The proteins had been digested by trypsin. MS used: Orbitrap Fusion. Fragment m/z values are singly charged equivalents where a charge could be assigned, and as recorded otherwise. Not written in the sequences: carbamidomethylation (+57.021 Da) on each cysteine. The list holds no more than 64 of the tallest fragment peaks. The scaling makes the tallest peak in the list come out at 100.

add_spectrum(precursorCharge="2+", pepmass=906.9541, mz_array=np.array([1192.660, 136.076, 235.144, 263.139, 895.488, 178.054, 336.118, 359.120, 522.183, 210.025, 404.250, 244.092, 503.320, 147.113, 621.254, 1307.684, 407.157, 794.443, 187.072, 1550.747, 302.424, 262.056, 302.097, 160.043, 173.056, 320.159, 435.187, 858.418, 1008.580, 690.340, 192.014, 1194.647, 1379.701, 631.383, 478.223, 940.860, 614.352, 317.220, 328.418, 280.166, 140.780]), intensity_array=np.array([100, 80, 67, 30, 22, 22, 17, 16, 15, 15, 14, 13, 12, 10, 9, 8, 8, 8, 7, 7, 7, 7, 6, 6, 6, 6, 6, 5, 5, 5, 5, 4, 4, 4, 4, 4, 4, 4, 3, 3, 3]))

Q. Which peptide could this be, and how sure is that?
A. VYGDADPSLTYQVSGLK, 99%

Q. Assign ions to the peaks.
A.
136.08	imm Y
147.11	y1
173.06	int(GD)
187.07	int(DA)
235.14	a2
244.09	int(GDA)
263.14	b2
302.10	int(DAD)
317.22	y3
320.16	b3
336.12	int(YGD)
359.12	int(GDAD)
404.25	y4
407.16	int(YGDA)
435.19	b4
503.32	y5
614.35	y6-NH3
621.25	b6
631.38	y6
794.44	y7
895.49	y8
1008.58	y9
1192.66	y11
1307.68	y12

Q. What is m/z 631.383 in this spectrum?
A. The m/z 631.383 peak is y6, meaning the last 6 residues (QVSGLK), charge 1+.

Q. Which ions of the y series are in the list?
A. y1, y3, y4, y5, y6, y7, y8, y9, y11 and y12.